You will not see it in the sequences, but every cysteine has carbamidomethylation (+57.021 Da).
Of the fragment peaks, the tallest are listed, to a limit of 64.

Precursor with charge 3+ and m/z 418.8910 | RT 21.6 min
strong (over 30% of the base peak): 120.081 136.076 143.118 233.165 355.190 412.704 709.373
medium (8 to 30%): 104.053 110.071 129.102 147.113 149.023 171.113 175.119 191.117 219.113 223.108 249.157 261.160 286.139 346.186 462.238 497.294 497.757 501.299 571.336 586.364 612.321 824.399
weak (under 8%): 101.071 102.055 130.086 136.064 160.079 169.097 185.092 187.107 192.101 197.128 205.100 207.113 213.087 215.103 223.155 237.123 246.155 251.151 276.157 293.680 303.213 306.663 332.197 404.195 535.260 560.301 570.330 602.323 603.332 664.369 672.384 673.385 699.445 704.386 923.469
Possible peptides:
- LFAVDPDGHKR (confidence 99%)
Calculated mass: 1253.6517 Da; Precursor mass error: -0.4 ppm; Explained intensity: 70%; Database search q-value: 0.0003
Peaks accounted for: 355.190 [y6 2+]; 120.081 [F immonium]; 709.373 [y6]; 233.165 [a2]; 143.118 [int(AV-CO)]; 412.704 [y7 2+]; 497.294 [y4]; 824.399 [y7]; 175.119 [y1]; 171.113 [int(AV)]; 497.757 [y9 2+]; 219.113 [int(FA)]; 261.160 [b2]; 346.186 [y6-H2O 2+]; 612.321 [y5]; 286.139 [int(AVD)]; 191.117 [int(FA-CO)]; 110.071 [H immonium]; 462.238 [y8 2+]; 215.103 [int(VD)]; 213.087 [int(DP)]; 187.107 [int(VD-CO)]; 303.213 [y2]; 923.469 [y8]; 332.197 [b3]; 535.260 [int(PDGHK)]; 306.663 [y5 2+]; 404.195 [y7-NH3 2+]; 185.092 [int(DP-CO)]

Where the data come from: Enzyme used for proteolysis: trypsin. The spectra were recorded on Q Exactive HF.